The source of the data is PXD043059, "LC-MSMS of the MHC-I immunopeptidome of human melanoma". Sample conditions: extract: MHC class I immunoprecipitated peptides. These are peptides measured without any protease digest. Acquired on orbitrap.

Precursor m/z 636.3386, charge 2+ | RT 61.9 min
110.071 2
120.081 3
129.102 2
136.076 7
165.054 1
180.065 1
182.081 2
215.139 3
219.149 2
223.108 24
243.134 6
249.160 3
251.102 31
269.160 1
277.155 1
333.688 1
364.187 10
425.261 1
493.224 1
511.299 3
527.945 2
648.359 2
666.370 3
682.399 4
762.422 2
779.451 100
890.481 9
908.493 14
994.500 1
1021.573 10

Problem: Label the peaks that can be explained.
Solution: 269.16 = y(2) +HI; 425.26 = y(3) +R; 682.40 = y(6) +GSI; 779.45 = y(7) +P; 908.49 = y(8) +E; 1021.57 = y(9) +L; 251.10 = b(2) +SY; 364.19 = b(3) +L; 493.22 = b(4) +E; 762.42 = y(7)-NH3; 890.48 = y(8)-H2O; 223.11 = a(2); 215.14 = LE-CO internal; 243.13 = LE internal; 249.16 = YL-CO internal; 277.16 = YL internal; 511.30 = PGSIR internal; 648.36 = PGSIRH internal; 110.07 = immonium H; 136.08 = immonium Y

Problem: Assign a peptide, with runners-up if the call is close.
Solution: SYLEPGSIRHI (secure)

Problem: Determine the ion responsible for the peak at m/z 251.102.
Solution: m/z 251.102 is due to b(2), that is, the first 2 residues (SY), charge 1+.

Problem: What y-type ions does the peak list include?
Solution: y2, y3, y6, y7, y8 and y9.